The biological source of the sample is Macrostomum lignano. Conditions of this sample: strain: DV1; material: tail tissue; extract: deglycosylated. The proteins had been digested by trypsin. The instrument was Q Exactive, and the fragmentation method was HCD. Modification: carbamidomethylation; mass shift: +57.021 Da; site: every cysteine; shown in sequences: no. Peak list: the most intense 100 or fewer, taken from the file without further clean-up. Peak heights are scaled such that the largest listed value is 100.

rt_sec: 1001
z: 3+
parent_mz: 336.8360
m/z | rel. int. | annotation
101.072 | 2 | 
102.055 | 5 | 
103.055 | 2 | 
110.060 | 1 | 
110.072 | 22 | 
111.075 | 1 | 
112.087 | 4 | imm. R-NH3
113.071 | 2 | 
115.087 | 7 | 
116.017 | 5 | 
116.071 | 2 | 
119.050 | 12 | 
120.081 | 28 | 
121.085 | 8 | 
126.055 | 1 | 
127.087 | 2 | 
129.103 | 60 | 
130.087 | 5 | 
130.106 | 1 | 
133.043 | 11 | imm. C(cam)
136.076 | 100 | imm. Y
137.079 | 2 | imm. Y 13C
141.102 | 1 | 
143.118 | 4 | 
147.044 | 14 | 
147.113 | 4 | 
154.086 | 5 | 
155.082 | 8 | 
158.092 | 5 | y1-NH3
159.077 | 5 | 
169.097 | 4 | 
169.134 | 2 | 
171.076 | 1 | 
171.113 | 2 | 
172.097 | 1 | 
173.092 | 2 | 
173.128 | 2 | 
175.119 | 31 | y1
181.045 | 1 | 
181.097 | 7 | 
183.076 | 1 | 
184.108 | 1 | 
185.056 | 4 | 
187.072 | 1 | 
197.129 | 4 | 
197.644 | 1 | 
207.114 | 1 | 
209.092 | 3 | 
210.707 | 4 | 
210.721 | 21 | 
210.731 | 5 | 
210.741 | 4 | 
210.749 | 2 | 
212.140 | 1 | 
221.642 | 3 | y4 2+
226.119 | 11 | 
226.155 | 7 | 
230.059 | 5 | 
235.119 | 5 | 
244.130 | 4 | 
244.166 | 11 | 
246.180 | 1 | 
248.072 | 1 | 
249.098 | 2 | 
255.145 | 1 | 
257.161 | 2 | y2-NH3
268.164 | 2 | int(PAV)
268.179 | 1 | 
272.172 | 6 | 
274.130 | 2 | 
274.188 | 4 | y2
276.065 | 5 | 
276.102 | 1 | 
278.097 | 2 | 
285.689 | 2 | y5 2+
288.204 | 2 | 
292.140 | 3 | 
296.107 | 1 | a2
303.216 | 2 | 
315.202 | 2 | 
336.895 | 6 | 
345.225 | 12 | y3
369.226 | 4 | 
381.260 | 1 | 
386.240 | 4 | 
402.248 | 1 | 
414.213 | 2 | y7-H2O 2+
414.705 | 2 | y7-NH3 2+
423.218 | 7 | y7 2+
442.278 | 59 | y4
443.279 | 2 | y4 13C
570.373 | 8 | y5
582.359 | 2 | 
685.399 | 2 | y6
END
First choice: YCDKPAVR
Assignment confidence: 0.99
Mods: only the fixed ones
Elemental formula: C43H69N13O13S
Calculated mass: 1007.4859 Da
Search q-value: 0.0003
Precursor neutral mass: 1007.486 Da
Order not fixed by the main ion series: none